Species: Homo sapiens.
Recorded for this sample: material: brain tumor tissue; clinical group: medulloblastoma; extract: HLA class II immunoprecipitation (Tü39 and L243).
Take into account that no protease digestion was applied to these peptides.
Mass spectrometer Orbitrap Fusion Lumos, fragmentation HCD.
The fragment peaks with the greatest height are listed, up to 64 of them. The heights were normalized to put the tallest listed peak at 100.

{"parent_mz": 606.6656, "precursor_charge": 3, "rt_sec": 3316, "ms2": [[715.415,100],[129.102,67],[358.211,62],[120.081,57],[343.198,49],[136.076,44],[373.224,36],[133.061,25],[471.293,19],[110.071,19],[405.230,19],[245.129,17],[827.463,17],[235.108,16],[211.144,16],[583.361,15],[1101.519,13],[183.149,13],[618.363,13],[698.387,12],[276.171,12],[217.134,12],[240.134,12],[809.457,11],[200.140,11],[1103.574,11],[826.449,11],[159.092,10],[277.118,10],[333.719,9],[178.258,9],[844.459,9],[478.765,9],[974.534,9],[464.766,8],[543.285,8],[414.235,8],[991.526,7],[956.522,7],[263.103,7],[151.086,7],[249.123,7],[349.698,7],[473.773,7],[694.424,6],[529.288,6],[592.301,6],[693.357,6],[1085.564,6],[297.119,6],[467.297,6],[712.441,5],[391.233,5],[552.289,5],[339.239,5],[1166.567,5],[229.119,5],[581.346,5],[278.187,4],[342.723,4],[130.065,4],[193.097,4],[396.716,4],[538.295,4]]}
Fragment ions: y1 (133.061), y3 (343.198), y4 (471.293), y5 (618.363), y6 (715.415), y6 2+ (358.211), y7 (844.459), y8 (991.526), b6 (712.441), b7 (827.463), b7 2+ (414.235), b8 (974.534), b9 (1103.574), b9 2+ (552.289), y2-NH3 (229.119), y6-NH3 (698.387), y6-NH3 2+ (349.698), y7-H2O (826.449), b2-H2O (240.134), b4-H2O (467.297), b5-H2O (581.346), b6-H2O (694.424), b7-H2O (809.457), b7-H2O 2+ (405.230), b8-H2O (956.522), b8-H2O 2+ (478.765), b9-H2O (1085.564), b9-H2O 2+ (543.285), b10-NH3 2+ (592.301), int PI-CO (183.149), int PI (211.144), int PF-CO (217.134), int DF-CO (235.108), int PF (245.129), int FE-CO (249.123), int DF (263.103), int FK (276.171), int FE (277.118), int KPI (339.239), int PFK (373.224), int PFKPI (583.361), imm F (120.081)
Proposed peptide: EKKVNIDFEPFKPIN (high)
Modifications: none
Error: +1.4 ppm
Bonds covered: 8 of 14
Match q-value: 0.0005
Source protein: Eukaryotic peptide chain release factor subunit 1 (ETF1, P62495)
Location: 107-121
Organism: Homo sapiens
Measured neutral mass: 1816.975 Da